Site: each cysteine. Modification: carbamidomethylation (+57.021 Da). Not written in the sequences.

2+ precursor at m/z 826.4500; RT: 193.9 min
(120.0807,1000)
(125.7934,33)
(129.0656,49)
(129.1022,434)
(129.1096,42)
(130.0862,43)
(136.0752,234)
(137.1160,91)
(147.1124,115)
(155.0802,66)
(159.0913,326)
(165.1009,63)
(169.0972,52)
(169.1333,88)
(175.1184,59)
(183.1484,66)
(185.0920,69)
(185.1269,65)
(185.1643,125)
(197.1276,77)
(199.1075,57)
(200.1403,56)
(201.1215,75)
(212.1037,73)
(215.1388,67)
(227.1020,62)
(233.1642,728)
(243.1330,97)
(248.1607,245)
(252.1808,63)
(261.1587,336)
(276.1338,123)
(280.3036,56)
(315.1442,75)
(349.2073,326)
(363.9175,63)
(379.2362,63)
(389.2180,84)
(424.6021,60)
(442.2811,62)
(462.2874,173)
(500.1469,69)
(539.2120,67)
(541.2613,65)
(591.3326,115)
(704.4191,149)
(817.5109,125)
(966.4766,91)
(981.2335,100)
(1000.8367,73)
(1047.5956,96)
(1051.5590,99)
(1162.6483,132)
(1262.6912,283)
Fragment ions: 147.1124 is y1, 248.1607 is y2, 349.2073 is y3, 462.2874 is y4, 591.3326 is y5, 704.4191 is y6, 817.5109 is y7, 1047.5956 is y9, 1262.6912 is y11, 261.1587 is b2, 389.2180 is b3, 129.1022 is y1-H2O, 130.0862 is y1-NH3, 233.1642 is a2, 197.1276 is internal LT-H2O, 215.1388 is internal LT, 243.1330 is internal EL, 276.1338 is internal FQ, 120.0807 is imm F
Leading candidate: LFQTNTELLELTTK via the M+1 peak
Conf.: fairly confident
Close rivals: nothing close
Elemental formula: C74H123N17O25
Calculated mass: 1649.8876 Da
Explained intensity: 61%
Organism: Homo sapiens
Residues the ladder does not order: L1-F2, T4-N5, T6-E7

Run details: Source organism: Homo sapiens. Recorded for this sample: material: eutopic endometrial stromal cells; method: SILAC spike-in standard, Q Exactive LC-MS/MS. The protease here was trypsin. Which fragmentation method? HCD.